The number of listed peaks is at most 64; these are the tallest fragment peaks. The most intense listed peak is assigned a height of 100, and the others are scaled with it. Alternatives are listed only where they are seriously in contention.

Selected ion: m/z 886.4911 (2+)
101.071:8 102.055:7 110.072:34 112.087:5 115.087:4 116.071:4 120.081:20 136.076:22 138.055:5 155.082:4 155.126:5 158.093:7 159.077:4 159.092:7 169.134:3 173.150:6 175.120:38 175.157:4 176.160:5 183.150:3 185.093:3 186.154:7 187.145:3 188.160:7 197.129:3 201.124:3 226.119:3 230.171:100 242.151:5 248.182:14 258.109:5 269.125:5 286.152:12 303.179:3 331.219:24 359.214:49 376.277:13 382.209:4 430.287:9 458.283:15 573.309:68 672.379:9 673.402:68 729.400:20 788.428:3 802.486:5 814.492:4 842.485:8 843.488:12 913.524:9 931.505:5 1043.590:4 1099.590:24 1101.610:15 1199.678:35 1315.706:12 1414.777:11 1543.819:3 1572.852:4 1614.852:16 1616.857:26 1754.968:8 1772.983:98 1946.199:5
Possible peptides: {"[+229.1629]-EVDVGLAADVGTLQR": "99%"}
Modifications: a TMT 6/10/11-plex tag on the N-terminus; Formula: C73[13C]4H131N20[15N]O26; Explained intensity: 57%; Backbone bonds with an ion: 11 of 14; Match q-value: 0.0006; Organism: Homo sapiens
Interpreted peaks:
101.071,immonium Q
102.055,immonium E
112.087,immonium R-NH3
158.093,y1-NH3
159.077,int GT
175.120,y1
230.171,intact tag
242.151,int LQ
258.109,int AAD
286.152,y2-NH3
303.179,y2
331.219,a1
359.214,b1
430.287,a2
458.283,b2
573.309,b3
672.379,b4
673.402,y6
729.400,b5
788.428,y7
814.492,a6
842.485,b6
913.524,b7
1043.590,y10
1099.590,b9
1199.678,y12

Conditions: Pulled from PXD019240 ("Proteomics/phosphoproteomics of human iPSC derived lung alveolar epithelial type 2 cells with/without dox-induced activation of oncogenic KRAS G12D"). Organism(s): Homo sapiens. Sample conditions: strain: iPSC line with NKX2-1 GFP and SFTPC tdTomato reporters; material: iPSC-derived alveolar epithelial type 2 cells; genotype: doxycycline-inducible KRAS G12D in AAVS1; extract: whole proteome; tmt mix: doxycycline vs vehicle. Proteins were cut into peptides with trypsin. Instrument for these spectra: Q Exactive HF-X. The peak lists were processed by MaxQuant, which moves fragments of known charge to their 1+ m/z.